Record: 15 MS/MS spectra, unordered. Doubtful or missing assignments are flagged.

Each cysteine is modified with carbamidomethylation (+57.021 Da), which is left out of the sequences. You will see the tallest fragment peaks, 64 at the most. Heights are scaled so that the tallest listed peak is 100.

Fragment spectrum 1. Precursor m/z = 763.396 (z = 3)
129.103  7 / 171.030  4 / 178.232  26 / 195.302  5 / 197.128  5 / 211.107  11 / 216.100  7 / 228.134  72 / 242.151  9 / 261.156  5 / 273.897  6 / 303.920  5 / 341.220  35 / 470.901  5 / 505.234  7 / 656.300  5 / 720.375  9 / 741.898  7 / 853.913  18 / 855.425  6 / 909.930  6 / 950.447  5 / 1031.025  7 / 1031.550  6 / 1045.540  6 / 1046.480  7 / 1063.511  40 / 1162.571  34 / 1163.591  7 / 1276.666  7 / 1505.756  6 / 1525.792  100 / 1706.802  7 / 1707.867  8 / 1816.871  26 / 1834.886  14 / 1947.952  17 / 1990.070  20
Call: VQLLQSNTEIVNTTDKNENK
How sure: 90%
Backbone bonds with an ion: 8 of 19
Peak annotations: y1-H2O at 129.103, b2-NH3 at 211.107, QS internal at 216.100, b2 at 228.134, QL internal at 242.151, y2 at 261.156, b3 at 341.220, y15^2 at 853.913, y18^2 at 1031.025, y9-NH3 at 1046.480, y9 at 1063.511, y10 at 1162.571, y13 at 1505.756, y15 at 1706.802, y16-H2O at 1816.871, y16 at 1834.886, y17 at 1947.952

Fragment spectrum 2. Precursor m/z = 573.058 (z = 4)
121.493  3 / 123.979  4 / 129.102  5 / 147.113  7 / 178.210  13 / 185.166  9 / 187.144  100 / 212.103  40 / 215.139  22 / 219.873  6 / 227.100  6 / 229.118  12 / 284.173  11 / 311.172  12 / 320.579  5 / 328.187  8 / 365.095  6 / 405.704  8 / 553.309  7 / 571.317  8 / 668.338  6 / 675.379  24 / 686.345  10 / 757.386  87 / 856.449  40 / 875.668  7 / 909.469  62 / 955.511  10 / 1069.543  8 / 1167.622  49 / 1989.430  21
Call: TITQEKPEPVPNVVADSTVHK
How sure: 90%
Backbone bonds with an ion: 9 of 20
Peak annotations: y1-H2O at 129.102, y1 at 147.113, a2 at 187.144, PN internal at 212.103, b2 at 215.139, PE internal at 227.100, y2 at 284.173, VPN internal at 311.172, y5-H2O at 553.309, y5 at 571.317, y6-H2O at 668.338, y6 at 686.345, y7 at 757.386, y8 at 856.449, b8-H2O at 909.469, y9 at 955.511, y10 at 1069.543

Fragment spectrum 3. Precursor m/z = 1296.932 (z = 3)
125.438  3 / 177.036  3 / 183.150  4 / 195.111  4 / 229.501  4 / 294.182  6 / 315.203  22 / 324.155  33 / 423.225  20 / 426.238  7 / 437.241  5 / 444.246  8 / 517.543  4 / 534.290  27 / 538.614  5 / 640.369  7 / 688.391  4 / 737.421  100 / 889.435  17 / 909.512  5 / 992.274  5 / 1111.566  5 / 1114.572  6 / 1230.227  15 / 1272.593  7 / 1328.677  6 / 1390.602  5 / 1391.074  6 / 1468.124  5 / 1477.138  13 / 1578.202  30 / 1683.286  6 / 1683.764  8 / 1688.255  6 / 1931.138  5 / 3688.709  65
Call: EAPPEPIPEEPKPSEQYSPSQEDSESDTAPPVEPAK
How sure: 90%
Backbone bonds with an ion: 8 of 35
Peak annotations: PPV internal at 294.182, y3 at 315.203, PPE internal at 324.155, PPVE internal at 423.225, y4-H2O at 426.238, PEPI internal at 437.241, y4 at 444.246, PPEPI internal at 534.290, y6 at 640.369, y7 at 737.421, y9 at 909.512, y11 at 1111.566, y31^2 at 1683.286, y34 at 3688.709

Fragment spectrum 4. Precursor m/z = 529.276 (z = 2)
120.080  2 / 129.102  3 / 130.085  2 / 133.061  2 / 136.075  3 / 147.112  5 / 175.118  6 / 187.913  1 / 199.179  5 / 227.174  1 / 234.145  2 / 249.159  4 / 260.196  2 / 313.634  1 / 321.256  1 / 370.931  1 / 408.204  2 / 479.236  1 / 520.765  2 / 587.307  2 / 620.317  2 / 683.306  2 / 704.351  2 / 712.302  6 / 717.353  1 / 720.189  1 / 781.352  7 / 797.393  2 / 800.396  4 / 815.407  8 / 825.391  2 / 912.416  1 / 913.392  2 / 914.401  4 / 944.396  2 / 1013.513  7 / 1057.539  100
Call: no reliable match

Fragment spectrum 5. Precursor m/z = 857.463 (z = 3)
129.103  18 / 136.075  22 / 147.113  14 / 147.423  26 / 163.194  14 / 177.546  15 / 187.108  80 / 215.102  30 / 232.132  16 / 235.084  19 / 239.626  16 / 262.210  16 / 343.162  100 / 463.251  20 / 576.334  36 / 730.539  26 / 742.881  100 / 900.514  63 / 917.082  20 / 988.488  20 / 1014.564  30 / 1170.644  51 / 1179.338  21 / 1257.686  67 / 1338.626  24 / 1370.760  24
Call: not identified

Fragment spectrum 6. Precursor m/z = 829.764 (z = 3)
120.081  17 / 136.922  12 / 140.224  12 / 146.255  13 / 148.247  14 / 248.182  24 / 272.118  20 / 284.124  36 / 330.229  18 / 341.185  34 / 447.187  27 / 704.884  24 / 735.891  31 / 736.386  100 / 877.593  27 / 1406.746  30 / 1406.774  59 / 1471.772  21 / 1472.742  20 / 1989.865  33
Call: no reliable match

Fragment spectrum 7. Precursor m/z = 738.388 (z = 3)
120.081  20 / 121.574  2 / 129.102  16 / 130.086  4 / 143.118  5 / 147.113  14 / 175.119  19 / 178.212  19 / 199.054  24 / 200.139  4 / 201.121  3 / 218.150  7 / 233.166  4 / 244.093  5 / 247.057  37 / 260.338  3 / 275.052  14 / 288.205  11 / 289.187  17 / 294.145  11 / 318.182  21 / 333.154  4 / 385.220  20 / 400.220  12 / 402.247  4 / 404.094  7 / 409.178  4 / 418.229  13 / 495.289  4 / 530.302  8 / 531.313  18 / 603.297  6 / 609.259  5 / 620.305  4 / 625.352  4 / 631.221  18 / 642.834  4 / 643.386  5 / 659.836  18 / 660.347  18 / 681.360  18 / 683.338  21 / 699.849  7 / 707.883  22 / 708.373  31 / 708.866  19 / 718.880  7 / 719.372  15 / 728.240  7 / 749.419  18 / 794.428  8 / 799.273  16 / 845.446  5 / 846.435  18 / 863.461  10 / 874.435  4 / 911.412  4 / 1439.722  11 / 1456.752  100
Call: not identified

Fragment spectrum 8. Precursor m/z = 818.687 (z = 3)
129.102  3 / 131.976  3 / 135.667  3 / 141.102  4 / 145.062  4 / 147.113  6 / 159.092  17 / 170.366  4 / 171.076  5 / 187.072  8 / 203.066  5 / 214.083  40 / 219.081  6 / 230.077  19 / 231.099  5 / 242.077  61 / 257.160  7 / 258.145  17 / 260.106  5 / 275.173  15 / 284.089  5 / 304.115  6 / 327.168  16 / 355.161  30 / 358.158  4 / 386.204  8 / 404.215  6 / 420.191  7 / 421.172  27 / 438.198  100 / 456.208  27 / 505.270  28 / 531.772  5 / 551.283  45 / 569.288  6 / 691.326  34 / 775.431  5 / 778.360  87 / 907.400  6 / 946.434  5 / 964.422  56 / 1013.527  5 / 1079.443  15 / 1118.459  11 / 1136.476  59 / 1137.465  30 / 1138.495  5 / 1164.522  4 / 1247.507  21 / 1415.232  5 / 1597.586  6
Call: unassigned

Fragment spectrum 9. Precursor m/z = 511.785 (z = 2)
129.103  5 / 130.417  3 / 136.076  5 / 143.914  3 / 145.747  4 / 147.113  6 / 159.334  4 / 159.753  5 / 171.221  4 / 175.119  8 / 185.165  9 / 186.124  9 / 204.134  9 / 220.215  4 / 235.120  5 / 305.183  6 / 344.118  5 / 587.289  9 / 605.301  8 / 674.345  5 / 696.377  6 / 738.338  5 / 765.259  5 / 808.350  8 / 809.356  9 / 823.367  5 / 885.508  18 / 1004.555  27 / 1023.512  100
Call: no confident match

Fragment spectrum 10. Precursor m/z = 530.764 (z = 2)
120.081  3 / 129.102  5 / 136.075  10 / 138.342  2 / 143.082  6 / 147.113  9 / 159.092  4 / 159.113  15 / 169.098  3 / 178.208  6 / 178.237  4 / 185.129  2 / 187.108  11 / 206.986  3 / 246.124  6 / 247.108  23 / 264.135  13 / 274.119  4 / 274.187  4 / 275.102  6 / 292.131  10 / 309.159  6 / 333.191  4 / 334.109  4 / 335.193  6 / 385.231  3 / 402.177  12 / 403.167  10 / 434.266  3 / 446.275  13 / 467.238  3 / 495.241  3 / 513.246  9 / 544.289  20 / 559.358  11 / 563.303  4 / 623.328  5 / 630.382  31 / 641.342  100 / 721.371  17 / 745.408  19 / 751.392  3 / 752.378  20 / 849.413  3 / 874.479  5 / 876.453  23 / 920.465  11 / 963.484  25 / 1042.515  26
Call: QYQPPNWK
How sure: 95%
Backbone bonds with an ion: 5 of 7
Peak annotations: y1-H2O at 129.102, imm. Y at 136.075, y1 at 147.113, imm. W at 159.092, a2 at 264.135, b2-H2O at 274.119, b2-NH3 at 275.102, b2 at 292.131, PPN internal at 309.159, y2 at 333.191, b3-H2O at 402.177, y4 at 544.289, y5 at 641.342, y6-NH3 at 752.378

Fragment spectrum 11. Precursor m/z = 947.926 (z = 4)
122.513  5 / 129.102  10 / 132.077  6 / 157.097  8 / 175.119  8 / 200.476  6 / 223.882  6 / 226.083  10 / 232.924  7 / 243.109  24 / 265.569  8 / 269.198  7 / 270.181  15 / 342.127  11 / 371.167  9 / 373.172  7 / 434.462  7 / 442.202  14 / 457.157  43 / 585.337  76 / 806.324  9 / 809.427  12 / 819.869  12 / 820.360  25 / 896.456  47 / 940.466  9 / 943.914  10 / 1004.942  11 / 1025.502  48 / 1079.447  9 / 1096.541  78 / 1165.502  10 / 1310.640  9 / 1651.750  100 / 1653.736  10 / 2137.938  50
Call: NQQAISHFMQSHNDIQEEPEDDVAESSHPALER
How sure: 90%
Backbone bonds with an ion: 13 of 32
Peak annotations: y1 at 175.119, b2-NH3 at 226.083, b2 at 243.109, PED internal at 342.127, b3 at 371.167, b4 at 442.202, PEDD internal at 457.157, y5 at 585.337, y7 at 809.427, b14^2 at 819.869, y8 at 896.456, b17^2 at 1004.942, y9 at 1025.502, y10 at 1096.541, y12 at 1310.640, y15 at 1651.750, b18 at 2137.938

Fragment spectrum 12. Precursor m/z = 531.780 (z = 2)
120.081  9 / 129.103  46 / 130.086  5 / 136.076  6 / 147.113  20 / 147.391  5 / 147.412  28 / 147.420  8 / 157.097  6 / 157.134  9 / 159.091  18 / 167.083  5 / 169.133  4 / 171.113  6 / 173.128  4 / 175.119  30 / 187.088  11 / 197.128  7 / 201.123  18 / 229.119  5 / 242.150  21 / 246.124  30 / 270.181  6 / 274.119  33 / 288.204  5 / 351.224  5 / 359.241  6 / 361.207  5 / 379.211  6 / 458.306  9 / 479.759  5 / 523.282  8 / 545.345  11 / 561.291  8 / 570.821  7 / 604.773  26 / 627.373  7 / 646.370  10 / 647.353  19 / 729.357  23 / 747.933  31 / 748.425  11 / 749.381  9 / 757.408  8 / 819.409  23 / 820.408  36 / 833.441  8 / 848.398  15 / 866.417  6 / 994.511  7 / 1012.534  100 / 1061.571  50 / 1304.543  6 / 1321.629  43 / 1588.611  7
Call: unassigned

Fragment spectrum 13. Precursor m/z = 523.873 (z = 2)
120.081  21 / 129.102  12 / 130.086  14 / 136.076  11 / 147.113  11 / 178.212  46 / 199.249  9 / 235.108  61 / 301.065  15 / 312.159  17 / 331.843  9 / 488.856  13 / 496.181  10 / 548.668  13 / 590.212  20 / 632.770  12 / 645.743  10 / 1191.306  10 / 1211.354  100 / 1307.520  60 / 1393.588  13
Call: none found

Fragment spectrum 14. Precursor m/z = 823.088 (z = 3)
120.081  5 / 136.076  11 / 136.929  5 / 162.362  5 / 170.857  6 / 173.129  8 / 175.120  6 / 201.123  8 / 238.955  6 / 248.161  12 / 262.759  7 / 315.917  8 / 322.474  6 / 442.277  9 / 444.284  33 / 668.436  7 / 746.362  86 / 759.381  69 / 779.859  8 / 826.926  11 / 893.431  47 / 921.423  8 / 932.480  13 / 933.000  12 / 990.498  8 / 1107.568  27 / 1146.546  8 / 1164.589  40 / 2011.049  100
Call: not identified

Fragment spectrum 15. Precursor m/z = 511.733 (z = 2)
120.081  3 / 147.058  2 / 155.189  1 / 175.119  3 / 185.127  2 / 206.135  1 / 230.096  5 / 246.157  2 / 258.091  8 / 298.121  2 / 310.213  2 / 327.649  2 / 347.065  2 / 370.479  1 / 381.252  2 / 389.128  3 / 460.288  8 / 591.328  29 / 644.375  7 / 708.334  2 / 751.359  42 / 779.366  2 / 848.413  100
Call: unknown

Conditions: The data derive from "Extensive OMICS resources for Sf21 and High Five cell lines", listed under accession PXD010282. Species listed for the study: Spodoptera frugiperda and Trichoplusia ni. Peptides were produced with trypsin as the protease. These are deconvoluted peaks, so an ion of higher charge, the precursor included, can appear at its 1+ m/z.